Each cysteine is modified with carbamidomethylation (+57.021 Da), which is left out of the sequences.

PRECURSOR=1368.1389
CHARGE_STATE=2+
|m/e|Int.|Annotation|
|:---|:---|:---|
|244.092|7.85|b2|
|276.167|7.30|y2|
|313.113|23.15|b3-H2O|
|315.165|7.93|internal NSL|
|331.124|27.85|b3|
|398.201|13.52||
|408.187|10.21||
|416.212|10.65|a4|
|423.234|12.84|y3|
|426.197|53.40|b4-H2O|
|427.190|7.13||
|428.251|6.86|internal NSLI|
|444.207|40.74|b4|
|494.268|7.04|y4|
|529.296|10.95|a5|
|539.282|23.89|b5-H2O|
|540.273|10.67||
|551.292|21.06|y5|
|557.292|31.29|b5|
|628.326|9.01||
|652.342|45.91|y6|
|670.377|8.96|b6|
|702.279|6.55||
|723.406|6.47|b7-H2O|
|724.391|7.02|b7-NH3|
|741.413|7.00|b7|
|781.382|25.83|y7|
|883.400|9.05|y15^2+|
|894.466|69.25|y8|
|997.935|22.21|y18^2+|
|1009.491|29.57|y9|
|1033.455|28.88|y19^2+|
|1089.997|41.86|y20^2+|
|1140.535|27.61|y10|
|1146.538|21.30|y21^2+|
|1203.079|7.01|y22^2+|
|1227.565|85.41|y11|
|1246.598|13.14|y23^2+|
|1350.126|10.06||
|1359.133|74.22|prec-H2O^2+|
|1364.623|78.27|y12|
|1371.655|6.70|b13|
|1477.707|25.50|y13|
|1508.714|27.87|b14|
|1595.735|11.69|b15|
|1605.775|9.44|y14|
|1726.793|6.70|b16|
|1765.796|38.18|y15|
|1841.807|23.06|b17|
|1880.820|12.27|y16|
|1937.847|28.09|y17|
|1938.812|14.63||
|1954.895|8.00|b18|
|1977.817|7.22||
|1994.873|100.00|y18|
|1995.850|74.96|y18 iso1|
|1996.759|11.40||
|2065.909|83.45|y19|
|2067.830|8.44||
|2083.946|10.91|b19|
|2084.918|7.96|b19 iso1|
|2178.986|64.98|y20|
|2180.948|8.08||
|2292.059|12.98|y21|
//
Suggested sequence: ENSLILAGGDCQLHSMDLETGAFTR
Chance of being right: 0.99
Elemental formula: C114H183N33O41S2
Theoretical neutral mass: 2734.2691 Da
Intensity explained: 93%
Species: Mus musculus
Neutral mass: 2734.263 Da
Order not fixed by the main ion series: E1-N2, T24-R25

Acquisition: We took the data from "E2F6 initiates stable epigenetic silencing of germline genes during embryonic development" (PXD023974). The origin of the sample is Mus musculus. Conditions of this sample: strain: E14TG2a embryonic stem cells; material: nuclear extract; genotype: control (no tagged E2F6); treatment: anti-HA immunoprecipitation. The data come from Q Exactive Plus.